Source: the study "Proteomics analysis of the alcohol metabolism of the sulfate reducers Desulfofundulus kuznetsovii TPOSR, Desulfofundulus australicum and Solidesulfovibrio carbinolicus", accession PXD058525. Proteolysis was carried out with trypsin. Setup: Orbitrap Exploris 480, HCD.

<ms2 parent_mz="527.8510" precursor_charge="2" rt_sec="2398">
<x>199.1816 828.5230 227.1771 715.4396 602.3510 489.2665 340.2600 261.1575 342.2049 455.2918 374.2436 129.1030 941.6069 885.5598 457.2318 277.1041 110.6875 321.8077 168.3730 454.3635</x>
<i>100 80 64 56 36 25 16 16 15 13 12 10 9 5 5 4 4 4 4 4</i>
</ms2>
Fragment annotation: y2+ +NK 261.1575, y3+ +L 374.2436, y4+ +D 489.2665, y5+ +L 602.3510, y6+ +L 715.4396, y7+ +I 828.5230, y8+ +L 941.6069, b2+ +LL 227.1771, b3+ +I 340.2600, y1-H2O+ 129.1030, a2+ 199.1816, internal-LLD 342.2049, internal-ILLD 455.2918
Leading candidate: LLILLDLNK
Confidence: 99%
Modified residues: none; Chemical formula: C50H91N11O13; Precursor mass error: +7.3 ppm; Matched intensity: 94%; Bonds covered: 7 of 8; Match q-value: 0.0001; Protein: Chemotaxis protein CheW (C3Y92_09935, A0A4P6HLF8); Position in protein: 137-145; Observed mass: 1053.687 Da; Order not shown by the fragments: N8-K9